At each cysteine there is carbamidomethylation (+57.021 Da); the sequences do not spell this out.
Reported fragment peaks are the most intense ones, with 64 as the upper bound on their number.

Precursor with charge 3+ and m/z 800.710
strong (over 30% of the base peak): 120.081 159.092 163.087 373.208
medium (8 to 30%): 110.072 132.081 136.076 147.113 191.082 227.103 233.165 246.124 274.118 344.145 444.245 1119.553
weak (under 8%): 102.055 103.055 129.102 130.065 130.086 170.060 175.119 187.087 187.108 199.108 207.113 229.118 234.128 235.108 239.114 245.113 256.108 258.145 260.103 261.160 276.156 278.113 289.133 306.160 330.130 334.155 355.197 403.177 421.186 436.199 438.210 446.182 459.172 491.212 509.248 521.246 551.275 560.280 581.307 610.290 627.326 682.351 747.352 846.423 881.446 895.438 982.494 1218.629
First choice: [+43.0058]-FSWFIDDVEVHTAQTHAPEK
Estimated probability: 0.90
Lower-ranked matches: nothing close
PTMs: carbamylation on the N-terminus; Calculated mass: 2399.1182 Da; Backbone bonds with an ion: 13 of 19; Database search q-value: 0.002; Measured neutral mass: 2399.108 Da
Peak annotations:
ion	m/z
Imm-E	102.055
Imm-H	110.072
Imm-F	120.081
y1-H2O+	129.102
y1-NH3+	130.086
y1+	147.113
Imm-W	159.092
a1+	163.087
y3++	187.108
b1+	191.082
PE-CO internal	199.108
PE internal	227.103
ID internal	229.118
FI-CO internal	233.165
HT internal	239.114
SW-CO internal	246.124
SW-H2O internal	256.108
y2-H2O+	258.145
b2-H2O+	260.103
FI internal	261.160
SW internal	274.118
y2+	276.156
b2+	278.113
WF-CO internal	306.160
DDV internal	330.130
WF internal	334.155
IDD internal	344.145
y3-H2O+	355.197
y3+	373.208
SWF-H2O internal	403.177
SWF internal	421.186
a3+	436.199
HTAQ internal	438.210
y4+	444.245
b3-H2O+	446.182
DDVE internal	459.172
FIDD internal	491.212
y10-H2O++	551.275
y10++	560.280
y5+	581.307
y6+	682.351
y8+	881.446
y16++	895.438
y9+	982.494
y10+	1119.553
y11+	1218.629

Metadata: The sample originates from Rattus norvegicus. Scent marks, urine or clitoral gland extracts diluted in 25 mM ammonium bicarbonate, in-solution trypsin digestion; nanoLC C18 (50 cm) 3-40% acetonitrile gradient, Q Exactive or Q Exactive HF, DDA top-10 HCD, label-free quantification. The sample: method: nanoLC-MS/MS, data-dependent acquisition, label-free. The digestion used trypsin.